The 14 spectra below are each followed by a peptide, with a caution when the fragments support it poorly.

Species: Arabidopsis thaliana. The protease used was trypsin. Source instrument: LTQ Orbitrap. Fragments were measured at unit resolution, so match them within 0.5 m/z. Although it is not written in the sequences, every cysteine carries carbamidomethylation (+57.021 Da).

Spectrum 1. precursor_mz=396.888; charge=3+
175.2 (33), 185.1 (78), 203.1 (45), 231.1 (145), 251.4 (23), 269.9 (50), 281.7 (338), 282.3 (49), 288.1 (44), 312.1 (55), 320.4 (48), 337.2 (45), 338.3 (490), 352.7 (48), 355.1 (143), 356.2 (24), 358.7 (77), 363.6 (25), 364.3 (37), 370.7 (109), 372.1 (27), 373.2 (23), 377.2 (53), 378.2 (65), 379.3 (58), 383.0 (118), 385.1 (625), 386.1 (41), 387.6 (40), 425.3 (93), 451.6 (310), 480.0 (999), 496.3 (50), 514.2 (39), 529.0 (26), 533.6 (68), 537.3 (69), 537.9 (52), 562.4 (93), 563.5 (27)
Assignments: 288.1: y2 +LR; 425.3: y3 +H; 383.0: b6++; 451.6: b7++ +H
Peptide call: KS(+79.97)LEIIHLR
Confidence: 45%
Competing matches: MVGATLFHRR as its M+1 isotope 10%
More than one peptide fits the precursor and some of the fragments.

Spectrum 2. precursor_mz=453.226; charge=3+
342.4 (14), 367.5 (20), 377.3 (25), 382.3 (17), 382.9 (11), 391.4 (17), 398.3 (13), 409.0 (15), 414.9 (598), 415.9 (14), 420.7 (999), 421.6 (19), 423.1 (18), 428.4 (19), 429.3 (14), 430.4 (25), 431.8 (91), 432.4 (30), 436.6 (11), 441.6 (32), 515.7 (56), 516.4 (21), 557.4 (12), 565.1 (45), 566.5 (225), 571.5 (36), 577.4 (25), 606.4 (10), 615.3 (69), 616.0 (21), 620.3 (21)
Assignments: 430.4: y4; 577.4: y5 +F; 431.8: y7++ +ER; 615.3: y10++ +TVS(+79.97); 566.5: y10-H3PO4++; 420.7: prec-H3PO4+++
Peptide call: KTVS(+79.97)ERFPASR
Confidence: 75%
Competing matches: KT(+79.97)VSERFPASR 20%
The fragments leave the site open.

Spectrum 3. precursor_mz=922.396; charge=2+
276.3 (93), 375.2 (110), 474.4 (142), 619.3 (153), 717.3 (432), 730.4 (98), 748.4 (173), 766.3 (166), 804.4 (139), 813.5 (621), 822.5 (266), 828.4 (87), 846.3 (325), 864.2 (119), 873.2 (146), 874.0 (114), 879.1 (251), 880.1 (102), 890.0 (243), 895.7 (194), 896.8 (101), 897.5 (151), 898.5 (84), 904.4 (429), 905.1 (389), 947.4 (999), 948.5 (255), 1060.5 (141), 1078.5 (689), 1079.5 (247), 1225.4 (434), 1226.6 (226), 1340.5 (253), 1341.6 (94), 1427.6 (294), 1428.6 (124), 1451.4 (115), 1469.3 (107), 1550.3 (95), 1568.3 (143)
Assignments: 276.3: y2 +TR; 375.2: y3 +V; 474.4: y4 +V; 717.3: y5 +Y(+79.97); 846.3: y6 +E; 947.4: y7 +T; 1078.5: y8 +M; 1225.4: y9 +F; 1340.5: y10 +D; 1427.6: y11 +S; 822.5: y13++ +SE; 873.2: y14++ +T; 619.3: b6; 766.3: b7 +F; 897.5: b8 +M; 1469.3: b12; 828.4: y6-H2O; 1060.5: y8-H2O; 813.5: y13-H2O++; 748.4: b7-H2O; 898.5: b8 M+1; 948.5: y7 M+1; 1079.5: y8 M+1; 1341.6: y10 M+1; 1428.6: y11 M+1
Peptide call: VTSESDFMTEY(+79.97)VVTR
Confidence: 99%
Chemical formula: C76H119N18O31PS
Protein match: Mitogen-activated protein kinase 6 (MPK6, Q39026)
Location: 213-227

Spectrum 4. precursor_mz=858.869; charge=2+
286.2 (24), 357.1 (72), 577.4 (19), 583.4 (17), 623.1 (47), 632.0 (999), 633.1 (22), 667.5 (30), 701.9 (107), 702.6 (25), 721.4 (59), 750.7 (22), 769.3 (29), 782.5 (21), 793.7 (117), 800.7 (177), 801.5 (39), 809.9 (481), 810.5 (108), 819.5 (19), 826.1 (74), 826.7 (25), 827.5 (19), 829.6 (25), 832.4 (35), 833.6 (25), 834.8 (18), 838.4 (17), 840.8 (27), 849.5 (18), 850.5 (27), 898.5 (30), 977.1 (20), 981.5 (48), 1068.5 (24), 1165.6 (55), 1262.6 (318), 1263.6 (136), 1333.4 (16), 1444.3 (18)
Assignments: 577.4: y5; 721.4: y7 +GS; 850.5: y8 +E; 981.5: y9 +M; 1068.5: y10 +S; 1165.6: y11 +P; 1262.6: y12 +P; 632.0: y12++; 667.5: y13++ +A; 832.4: y8-H2O; 701.9: y14-H3PO4++; 286.2: b3-H3PO4; 357.1: b4-H3PO4; 769.3: b8-H3PO4; 898.5: b9-H3PO4; 809.9: prec-H3PO4++; 1263.6: y12 M+1
Peptide call: SES(+79.97)APPSMEGSFAALR
Confidence: 80%
Competing matches: S(+79.97)ESAPPSMEGSFAALR 20%
The fragments leave the site open.

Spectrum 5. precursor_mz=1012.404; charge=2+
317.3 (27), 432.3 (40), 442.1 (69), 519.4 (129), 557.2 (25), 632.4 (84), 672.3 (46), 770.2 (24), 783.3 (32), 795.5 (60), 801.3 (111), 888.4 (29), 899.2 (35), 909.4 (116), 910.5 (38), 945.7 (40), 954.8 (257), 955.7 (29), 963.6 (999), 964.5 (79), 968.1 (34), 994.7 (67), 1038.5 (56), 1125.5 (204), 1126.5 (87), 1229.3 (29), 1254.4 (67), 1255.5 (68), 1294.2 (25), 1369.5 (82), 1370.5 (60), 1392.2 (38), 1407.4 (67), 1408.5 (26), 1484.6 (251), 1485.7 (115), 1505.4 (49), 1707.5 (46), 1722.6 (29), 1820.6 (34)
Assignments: 317.3: y3 +LGK; 432.3: y4 +D; 519.4: y5 +S; 632.4: y6 +L; 795.5: y7 +Y; 909.4: y8 +N; 1038.5: y9 +E; 1125.5: y10 +S; 1254.4: y11 +E; 1369.5: y12 +D; 1484.6: y13 +D; 770.2: b7; 899.2: b8 +E; 1229.3: b11 +SEN; 1392.2: b12 +Y; 1505.4: b13 +L; 1707.5: b15 +SD; 1820.6: b16 +L; 783.3: y14-H2O++; 442.1: b5-H3PO4; 557.2: b6-H3PO4; 672.3: b7-H3PO4; 801.3: b8-H3PO4; 888.4: b9-H3PO4; 968.1: b9-H2O; 1294.2: b12-H3PO4; 1407.4: b13-H3PO4; 1722.6: b16-H3PO4; 963.6: prec-H3PO4++; 910.5: y8 M+1; 1126.5: y10 M+1; 1370.5: y12 M+1; 1408.5: b13-H3PO4 M+1; 1485.7: y13 M+1
Peptide call: SGES(+79.97)VDDESENYLSDLGK
Confidence: 55%
Competing matches: S(+79.97)GESVDDESENYLSDLGK 45%
The fragments leave the site open.

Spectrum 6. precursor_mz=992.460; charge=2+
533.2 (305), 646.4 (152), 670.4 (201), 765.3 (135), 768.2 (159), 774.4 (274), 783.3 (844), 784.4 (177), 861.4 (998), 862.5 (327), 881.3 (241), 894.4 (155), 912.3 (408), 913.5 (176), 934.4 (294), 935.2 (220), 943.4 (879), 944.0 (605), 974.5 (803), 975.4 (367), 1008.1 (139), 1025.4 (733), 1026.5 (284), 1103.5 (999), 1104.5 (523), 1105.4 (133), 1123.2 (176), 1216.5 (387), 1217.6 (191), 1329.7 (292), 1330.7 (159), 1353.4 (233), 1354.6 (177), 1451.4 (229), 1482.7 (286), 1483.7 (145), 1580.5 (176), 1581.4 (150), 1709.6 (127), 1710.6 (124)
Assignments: 533.2: y4; 646.4: y5 +L; 774.4: y6 +Q; 861.4: y7 +S; 974.5: y8 +L; 1103.5: y9 +E; 1216.5: y10 +L; 1329.7: y11 +L; 768.2: b7; 881.3: b8 +L; 670.4: b7-H3PO4; 783.3: b8-H3PO4; 912.3: b9-H3PO4; 1025.4: b10-H3PO4; 1482.7: b14-H3PO4; 943.4: prec-H3PO4++; 784.4: b8-H3PO4 M+1; 862.5: y7 M+1; 913.5: b9-H3PO4 M+1; 975.4: y8 M+1; 1026.5: b10-H3PO4 M+1; 1104.5: y9 M+1; 1217.6: y10 M+1; 1330.7: y11 M+1; 1483.7: b14-H3PO4 M+1
Peptide call: GVS(+79.97)DSELLELSQLEEQK
Confidence: 65%
Competing matches: GVSDS(+79.97)ELLELSQLEEQK 30%
The fragments leave the site open.
Protein match: Probable xyloglucan glycosyltransferase 5 (CSLC5, Q9SB75)
Location: 612-628

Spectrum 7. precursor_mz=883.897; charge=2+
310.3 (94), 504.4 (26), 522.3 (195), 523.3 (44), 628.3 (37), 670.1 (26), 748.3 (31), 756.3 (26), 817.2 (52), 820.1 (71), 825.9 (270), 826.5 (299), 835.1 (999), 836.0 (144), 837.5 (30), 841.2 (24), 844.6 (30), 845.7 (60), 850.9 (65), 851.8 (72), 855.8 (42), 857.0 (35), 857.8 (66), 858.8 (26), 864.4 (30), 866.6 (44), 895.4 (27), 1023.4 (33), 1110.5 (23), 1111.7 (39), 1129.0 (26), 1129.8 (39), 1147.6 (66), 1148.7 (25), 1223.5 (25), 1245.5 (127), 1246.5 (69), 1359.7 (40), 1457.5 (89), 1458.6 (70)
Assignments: 310.3: y2 +YK; 522.3: y4 +PD; 895.4: y7 +PYI; 1023.4: y8 +K; 1110.5: y9 +S; 1223.5: y10 +L; 670.1: y11++ +D; 1245.5: b11; 1457.5: b13 +PD; 1147.6: b11-H3PO4; 1359.7: b13-H3PO4; 835.1: prec-H3PO4++; 523.3: y4 M+1; 1148.7: b11-H3PO4 M+1; 1246.5: b11 M+1; 1458.6: b13 M+1
Peptide call: S(+79.97)SSSDLSKPYIPDYK
Confidence: 35%
Competing matches: SSS(+79.97)SDLSKPYIPDYK 25%; SSSS(+79.97)DLSKPYIPDYK 20%; SS(+79.97)SSDLSKPYIPDYK 15%
The fragments leave the site open.

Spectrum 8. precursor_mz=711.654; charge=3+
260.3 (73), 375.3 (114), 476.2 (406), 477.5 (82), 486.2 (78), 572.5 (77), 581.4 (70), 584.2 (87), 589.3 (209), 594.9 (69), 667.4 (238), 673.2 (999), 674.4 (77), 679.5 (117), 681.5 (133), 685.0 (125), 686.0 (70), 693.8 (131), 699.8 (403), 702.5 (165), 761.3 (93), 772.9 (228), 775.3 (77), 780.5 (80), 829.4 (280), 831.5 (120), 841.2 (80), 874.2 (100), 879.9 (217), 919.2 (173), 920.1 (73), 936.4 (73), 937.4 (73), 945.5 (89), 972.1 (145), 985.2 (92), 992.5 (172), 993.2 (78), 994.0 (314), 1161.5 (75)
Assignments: 260.3: y2 +LK; 375.3: y3 +D; 476.2: y4 +T; 589.3: y5 +I; 702.5: y6 +L; 831.5: y7 +E; 945.5: y8 +N; 1161.5: y10 +DT; 581.4: y10++; 681.5: y12++ +SI; 775.3: y14++ +TS; 584.2: b5; 594.9: b11++; 772.9: b14++ +NEL; 829.4: b15++ +I; 879.9: b16++ +T; 994.0: b18++ +DL; 486.2: b5-H3PO4; 761.3: b8-H3PO4; 841.2: b8-H2O; 667.4: b13-H3PO4++; 780.5: b15-H3PO4++; 679.5: prec-H3PO4+++
Peptide call: ASS(+79.97)EETSSIDTNELITDLK
Confidence: 50%
Competing matches: AS(+79.97)SEETSSIDTNELITDLK 50%
The fragments leave the site open.

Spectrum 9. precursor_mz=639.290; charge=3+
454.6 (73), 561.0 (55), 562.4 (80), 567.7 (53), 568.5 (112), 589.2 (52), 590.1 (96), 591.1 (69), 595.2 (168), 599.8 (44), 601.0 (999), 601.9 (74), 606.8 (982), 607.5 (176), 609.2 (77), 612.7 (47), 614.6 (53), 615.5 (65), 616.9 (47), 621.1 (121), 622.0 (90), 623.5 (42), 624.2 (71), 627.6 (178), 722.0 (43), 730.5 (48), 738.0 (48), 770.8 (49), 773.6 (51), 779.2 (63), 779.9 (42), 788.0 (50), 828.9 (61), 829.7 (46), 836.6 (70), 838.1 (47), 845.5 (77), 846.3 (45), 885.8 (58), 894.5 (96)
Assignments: 562.4: y10++; 894.5: y16++; 561.0: b11-H3PO4++; 601.0: b11-H2O++; 788.0: b15-H3PO4++; 606.8: prec-H3PO4+++
Peptide call: KLEIATHNSGS(+79.97)LSSS(+79.97)PK
Confidence: 20%
Competing matches: KLEIATHNS(+79.97)GSLSSS(+79.97)PK 20%; KLEIATHNSGSLS(+79.97)SS(+79.97)PK 10%; KLEIATHNSGSLSS(+79.97)S(+79.97)PK 10%
The fragments leave the site open.

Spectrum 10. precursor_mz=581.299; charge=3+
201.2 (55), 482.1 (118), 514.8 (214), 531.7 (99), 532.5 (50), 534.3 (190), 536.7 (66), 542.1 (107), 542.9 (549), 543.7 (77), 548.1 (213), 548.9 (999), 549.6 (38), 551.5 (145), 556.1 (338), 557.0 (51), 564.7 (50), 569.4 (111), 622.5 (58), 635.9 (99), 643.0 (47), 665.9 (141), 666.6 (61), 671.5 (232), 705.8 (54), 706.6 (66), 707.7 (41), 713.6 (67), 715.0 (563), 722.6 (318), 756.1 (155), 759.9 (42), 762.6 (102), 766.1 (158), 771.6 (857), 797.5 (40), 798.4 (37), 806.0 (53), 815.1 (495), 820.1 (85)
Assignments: 635.9: y10++; 671.5: y11++ +A; 715.0: y12++ +S; 771.6: y13++ +L; 514.8: y13+++; 815.1: y14++ +S; 201.2: b2 +IS; 556.1: b10++; 622.5: y11-H3PO4++; 665.9: y12-H3PO4++; 705.8: y12-H2O++; 722.6: y13-H3PO4++; 762.6: y13-H2O++; 766.1: y14-H3PO4++; 806.0: y14-H2O++; 569.4: b6-NH3; 564.7: b11-H3PO4++; 548.9: prec-H3PO4+++
Peptide call: ISLSANRTS(+79.97)TDKLQK
Confidence: 45%
Competing matches: ISLSANRTST(+79.97)DKLQK 30%; ISLSANRT(+79.97)STDKLQK 20%
The fragments leave the site open.

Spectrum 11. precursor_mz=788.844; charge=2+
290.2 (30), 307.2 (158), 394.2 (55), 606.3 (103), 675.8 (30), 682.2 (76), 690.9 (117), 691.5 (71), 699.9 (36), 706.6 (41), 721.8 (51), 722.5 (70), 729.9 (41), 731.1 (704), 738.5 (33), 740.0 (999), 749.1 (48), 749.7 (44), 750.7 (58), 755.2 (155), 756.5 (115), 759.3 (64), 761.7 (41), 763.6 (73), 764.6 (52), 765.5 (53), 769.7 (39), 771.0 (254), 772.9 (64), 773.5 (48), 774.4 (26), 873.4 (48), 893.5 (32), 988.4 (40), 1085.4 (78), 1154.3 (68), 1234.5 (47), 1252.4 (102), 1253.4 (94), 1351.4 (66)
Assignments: no assignments
Peptide call: unknown

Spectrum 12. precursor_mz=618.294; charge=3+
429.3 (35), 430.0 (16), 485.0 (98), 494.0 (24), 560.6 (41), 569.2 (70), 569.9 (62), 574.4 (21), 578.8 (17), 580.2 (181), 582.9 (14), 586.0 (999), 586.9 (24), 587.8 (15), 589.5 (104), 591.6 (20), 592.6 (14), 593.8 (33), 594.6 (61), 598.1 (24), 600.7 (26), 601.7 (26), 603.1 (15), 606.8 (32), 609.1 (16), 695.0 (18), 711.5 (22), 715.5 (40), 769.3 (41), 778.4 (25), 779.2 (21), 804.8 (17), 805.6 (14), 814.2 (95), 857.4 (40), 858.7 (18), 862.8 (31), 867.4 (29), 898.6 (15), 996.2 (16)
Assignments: 857.4: y8; 494.0: y9++ +E; 593.8: y11++ +AE; 715.5: y14++ +GEG; 862.8: y17++ +AGS(+79.97); 867.4: b9; 485.0: y9-H2O++; 778.4: y16-H3PO4++; 814.2: y17-H3PO4++; 569.2: b7-H3PO4; 586.0: prec-H3PO4+++
Peptide call: KAGS(+79.97)GEGAEEPSKVEGLK
Confidence: 90%
Chemical formula: C74H126N21O32P

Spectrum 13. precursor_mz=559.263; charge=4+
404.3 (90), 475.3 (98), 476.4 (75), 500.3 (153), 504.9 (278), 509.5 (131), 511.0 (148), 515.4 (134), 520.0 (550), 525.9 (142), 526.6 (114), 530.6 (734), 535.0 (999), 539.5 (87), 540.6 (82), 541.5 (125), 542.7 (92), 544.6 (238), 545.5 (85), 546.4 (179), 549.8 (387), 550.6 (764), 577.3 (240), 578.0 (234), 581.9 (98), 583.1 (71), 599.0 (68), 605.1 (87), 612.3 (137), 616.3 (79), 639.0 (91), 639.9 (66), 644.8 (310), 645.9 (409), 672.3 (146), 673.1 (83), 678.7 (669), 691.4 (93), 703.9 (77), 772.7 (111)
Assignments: 404.3: y4; 475.3: y5 +A; 691.4: y7 +ES; 520.0: y10++ +PIH; 550.6: y15+++; 703.9: b12++; 772.7: b13++ +H; 549.8: b10-H3PO4++; 535.0: prec-H3PO4++++
Peptide call: S(+79.97)NTSDTRPRTPIHESAATGR
Confidence: 45%
Competing matches: SNTS(+79.97)DTRPRTPIHESAATGR 20%; SNTSDTRPRT(+79.97)PIHESAATGR 10%; SNTSDT(+79.97)RPRTPIHESAATGR 5%
The fragments leave the site open.

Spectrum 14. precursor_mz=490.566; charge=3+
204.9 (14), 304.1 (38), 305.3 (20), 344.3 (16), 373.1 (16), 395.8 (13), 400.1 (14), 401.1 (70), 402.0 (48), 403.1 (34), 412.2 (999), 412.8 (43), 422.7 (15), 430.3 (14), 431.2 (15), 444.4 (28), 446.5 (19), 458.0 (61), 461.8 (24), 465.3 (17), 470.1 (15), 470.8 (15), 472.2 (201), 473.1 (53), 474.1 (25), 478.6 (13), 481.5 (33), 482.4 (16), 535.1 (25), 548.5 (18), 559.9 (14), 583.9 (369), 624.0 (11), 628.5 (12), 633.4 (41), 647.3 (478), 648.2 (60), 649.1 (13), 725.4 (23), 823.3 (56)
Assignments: 823.3: y7; 412.2: y7++; 461.8: y8++ +V; 633.4: y11++ +VPF; 647.3: b6; 725.4: y7-H3PO4; 412.8: y8-H3PO4++; 583.9: b11++ or y10++
Peptide call: GFVPFVPGS(+79.97)PTER
Confidence: 95%
Chemical formula: C65H97N16O21P